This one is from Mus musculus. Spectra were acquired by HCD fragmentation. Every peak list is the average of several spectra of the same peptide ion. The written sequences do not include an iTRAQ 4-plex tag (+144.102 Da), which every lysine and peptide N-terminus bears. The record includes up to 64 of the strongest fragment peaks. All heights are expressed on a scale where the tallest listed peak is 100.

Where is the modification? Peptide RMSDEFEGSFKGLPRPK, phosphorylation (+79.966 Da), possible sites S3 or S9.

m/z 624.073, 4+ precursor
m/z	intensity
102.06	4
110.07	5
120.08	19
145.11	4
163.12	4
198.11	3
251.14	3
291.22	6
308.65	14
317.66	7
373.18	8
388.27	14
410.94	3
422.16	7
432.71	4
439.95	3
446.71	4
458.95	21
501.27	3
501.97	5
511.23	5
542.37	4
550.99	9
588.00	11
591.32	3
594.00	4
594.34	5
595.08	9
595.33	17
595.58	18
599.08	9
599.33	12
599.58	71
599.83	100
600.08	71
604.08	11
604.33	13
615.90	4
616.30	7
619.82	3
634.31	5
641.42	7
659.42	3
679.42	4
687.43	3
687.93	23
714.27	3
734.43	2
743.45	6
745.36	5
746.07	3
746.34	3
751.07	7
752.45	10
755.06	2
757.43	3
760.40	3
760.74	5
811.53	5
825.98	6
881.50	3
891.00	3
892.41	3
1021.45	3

Site assignment: S3 (RMS[+79.9663]DEFEGSFKGLPRPK). With the modification on S3 there is a fit to y10+++ at 458.95, y10++ at 687.93 and y11++ at 752.45; with it on S9 there is not.

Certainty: 0.99
Ion assignments:
| m/z | ion |
|---|---|
| 291.22 | y1+ |
| 388.27 | y2+ |
| 641.42 | y4+ |
| 811.53 | y6+ |
| 542.37 | y7++ |
| 615.90 | y8++ |
| 410.94 | y8+++ |
| 659.42 | y9++ |
| 439.95 | y9+++ |
| 687.93 | y10++ |
| 458.95 | y10+++ |
| 752.45 | y11++ |
| 501.97 | y11+++ |
| 825.98 | y12++ |
| 550.99 | y12+++ |
| 594.00 | y13+++ |
| 714.27 | b4+ |
| 422.16 | b5++ |
| 679.42 | y10-NH3++ |
| 743.45 | y11-H2O++ |
| 881.50 | y13-H2O++ |
| 501.27 | b3-H3PO4+ |
| 251.14 | b3-H3PO4++ |
| 616.30 | b4-H3PO4+ |
| 308.65 | b4-H3PO4++ |
| 373.18 | b5-H3PO4++ |
| 892.41 | b6-H3PO4+ |
| 446.71 | b6-H3PO4++ |
| 1021.45 | b7-H3PO4+ |
| 511.23 | b7-H3PO4++ |
| 599.58 | parent-H3PO4++++ |
| 619.82 | parent-NH3++++ |
| 102.06 | imm. E |
| 120.08 | imm. F |
| 145.11 | intact tag |
| 594.34 | y13+++ M+1 |
| 599.83 | parent-H3PO4++++ M+1 |
| 600.08 | parent-H3PO4++++ M+2 |